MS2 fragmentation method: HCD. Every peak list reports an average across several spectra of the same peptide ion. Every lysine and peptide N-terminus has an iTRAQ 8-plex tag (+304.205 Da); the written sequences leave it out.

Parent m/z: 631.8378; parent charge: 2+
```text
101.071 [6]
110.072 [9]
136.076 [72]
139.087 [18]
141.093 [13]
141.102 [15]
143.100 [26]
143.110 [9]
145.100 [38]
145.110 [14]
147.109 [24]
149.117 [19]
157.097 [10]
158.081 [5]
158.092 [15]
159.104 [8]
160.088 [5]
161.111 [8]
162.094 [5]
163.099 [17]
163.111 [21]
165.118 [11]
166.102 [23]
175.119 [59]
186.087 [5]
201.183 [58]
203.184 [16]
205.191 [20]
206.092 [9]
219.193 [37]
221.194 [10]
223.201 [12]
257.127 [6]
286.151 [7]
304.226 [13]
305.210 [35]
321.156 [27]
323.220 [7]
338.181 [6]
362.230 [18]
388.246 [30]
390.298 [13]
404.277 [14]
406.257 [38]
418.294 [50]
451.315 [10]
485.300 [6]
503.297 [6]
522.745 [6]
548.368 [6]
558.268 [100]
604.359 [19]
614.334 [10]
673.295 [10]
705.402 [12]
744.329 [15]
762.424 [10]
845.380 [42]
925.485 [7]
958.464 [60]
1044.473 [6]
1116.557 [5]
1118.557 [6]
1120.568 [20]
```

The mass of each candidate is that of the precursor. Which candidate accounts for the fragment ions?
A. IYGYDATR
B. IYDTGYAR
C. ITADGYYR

Answer: C (ITADGYYR).

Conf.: almost certain
Labelled peaks: imm Y (136.08) | y1-NH3 (158.09) | y1 (175.12) | intact tag (305.21) | y2-NH3 (321.16) | y2 (338.18) | a1 (390.30) | b1 (418.29) | y4 (558.27) | y5 (673.30) | b4 (705.40) | y6 (744.33) | b5 (762.42) | y7 (845.38) | b6 (925.49)